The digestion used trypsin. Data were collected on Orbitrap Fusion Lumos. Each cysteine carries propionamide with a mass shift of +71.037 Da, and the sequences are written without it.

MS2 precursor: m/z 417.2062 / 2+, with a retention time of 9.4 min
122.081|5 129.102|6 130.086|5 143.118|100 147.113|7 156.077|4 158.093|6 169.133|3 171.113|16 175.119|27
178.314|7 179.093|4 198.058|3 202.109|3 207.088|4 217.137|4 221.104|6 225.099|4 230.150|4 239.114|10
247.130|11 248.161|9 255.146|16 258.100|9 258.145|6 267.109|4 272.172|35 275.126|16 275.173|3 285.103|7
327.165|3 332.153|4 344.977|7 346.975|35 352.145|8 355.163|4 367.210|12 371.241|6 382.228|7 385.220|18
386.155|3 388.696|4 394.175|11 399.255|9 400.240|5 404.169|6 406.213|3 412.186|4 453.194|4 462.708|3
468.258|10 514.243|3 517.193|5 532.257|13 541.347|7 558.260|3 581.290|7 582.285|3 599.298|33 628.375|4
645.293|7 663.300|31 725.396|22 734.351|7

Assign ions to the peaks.
a2 at 143.118, y5-64 at 599.298, y5 at 663.300, y3 at 385.220, b2 at 171.113, y4 at 532.257, y3-18 at 367.210, y4-64 at 468.258, y2 at 248.161, y1 at 147.113, y5-18 at 645.293, y1-18 at 129.102, y1-17 at 130.086, internal MM(ox)HT at 517.193, y5^2+ at 332.153, y2-18 at 230.150, y6^2+ at 388.696, y4-18 at 514.243

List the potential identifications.
GLMM(ox)HTK - 99%

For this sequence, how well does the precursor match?
Calculated m/z: 417.2040; error: +5.2 ppm.

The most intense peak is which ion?
m/z 143.118 represents a2, namely the first 2 residues (GL), charge 1+, minus CO.

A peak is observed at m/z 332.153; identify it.
The peak at m/z 332.153 is y5^2+: the last 5 residues (MMHTK), charge 2+.